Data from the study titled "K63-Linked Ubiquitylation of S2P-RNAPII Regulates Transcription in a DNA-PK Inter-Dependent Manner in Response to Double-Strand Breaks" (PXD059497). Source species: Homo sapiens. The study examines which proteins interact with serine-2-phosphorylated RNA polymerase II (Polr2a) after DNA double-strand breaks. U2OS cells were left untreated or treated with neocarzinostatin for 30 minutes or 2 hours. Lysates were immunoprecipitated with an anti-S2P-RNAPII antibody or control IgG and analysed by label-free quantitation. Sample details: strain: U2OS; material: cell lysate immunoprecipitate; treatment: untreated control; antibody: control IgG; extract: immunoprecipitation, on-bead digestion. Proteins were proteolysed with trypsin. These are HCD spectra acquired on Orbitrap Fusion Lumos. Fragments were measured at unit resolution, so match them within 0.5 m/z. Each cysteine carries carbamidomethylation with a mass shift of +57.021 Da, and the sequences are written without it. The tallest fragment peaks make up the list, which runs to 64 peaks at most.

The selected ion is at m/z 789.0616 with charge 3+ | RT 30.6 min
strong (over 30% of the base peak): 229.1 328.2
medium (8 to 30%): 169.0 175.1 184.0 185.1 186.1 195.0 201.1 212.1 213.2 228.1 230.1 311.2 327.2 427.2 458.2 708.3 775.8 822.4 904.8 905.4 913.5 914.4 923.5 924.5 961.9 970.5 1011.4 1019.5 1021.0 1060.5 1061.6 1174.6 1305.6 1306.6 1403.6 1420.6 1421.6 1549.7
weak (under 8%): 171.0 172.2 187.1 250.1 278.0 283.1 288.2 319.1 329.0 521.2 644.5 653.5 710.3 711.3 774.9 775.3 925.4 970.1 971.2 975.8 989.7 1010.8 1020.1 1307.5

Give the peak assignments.
y(1) +R 175.1
y(2) +I 288.2
y(4) +GI 458.2
y(6) +SY 708.3
y(7) +N 822.4
y(8) +T 923.5
y(10) +NH 1174.6
y(12) +DM 1420.6
y(12)^2 711.3
y(13)^2 +K 775.3
y(15)^2 +NY 913.5
y(16)^2 +I 970.1
y(17)^2 +V 1019.5
b(2) +NN 229.1
b(3) +V 328.2
b(4) +V 427.2
y(8)-H2O 905.4
y(12)-NH3 1403.6
b(2)-NH3 212.1
a(2) or y(3)^2 201.1
y(5)^2 or b(3)-NH3 311.2
y(9) or b(9) 1060.5
y(11) or b(11) 1305.6
y(8) isotope 924.5
y(12) isotope 1421.6

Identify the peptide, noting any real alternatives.
* NNVVINYKDMNHTNSYGIIR (confidence 0.99)

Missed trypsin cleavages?
1 left uncut: after K8.

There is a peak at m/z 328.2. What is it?
That peak, m/z 328.2, is b(3): the first 3 residues (NNV), charge 1+.

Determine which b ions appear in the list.
b2, b3 and b4.

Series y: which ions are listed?
y1, y2, y4, y6, y7, y8, y10, y12, y13, y15, y16 and y17.